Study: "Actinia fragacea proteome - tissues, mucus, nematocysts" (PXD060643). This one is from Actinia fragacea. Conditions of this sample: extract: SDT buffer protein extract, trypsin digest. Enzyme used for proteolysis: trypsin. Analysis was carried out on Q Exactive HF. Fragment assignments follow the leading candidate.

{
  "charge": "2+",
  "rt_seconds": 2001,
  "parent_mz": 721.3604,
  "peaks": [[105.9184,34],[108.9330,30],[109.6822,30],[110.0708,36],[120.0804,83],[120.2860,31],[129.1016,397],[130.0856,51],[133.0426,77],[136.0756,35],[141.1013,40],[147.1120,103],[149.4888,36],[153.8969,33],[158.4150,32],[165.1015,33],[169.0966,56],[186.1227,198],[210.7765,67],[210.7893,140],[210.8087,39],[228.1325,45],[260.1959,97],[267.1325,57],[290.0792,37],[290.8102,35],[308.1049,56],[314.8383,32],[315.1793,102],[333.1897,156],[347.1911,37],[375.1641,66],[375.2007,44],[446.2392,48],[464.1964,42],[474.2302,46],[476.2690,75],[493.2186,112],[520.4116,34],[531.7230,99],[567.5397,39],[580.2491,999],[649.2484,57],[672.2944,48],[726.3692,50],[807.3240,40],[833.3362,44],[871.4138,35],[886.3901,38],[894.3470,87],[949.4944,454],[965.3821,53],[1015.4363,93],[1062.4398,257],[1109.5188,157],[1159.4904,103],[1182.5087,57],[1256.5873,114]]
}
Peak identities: 147.1120 -> y1, 260.1959 -> y2, 476.2690 -> y4, 949.4944 -> y8, 1109.5188 -> y9, 1256.5873 -> y10, 186.1227 -> b2, 333.1897 -> b3, 493.2186 -> b4, 1182.5087 -> b10, 129.1016 -> y1-H2O, 130.0856 -> y1-NH3, 169.0966 -> b2-NH3, 315.1793 -> b3-H2O, 375.1641 -> internal-PYN, 474.2302 -> internal-PYNV, 120.0804 -> imm F, 133.0426 -> imm C(cam), 136.0756 -> imm Y
Best match: GKFC(+57.02)PYNVSELK
P(correct): 0.99
Could also be: n/a
Mods: carbamidomethylation on C4
Theoretical neutral mass: 1440.7071 Da
Precursor mass error: -0.6 ppm
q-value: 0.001
Observed mass: 1440.706 Da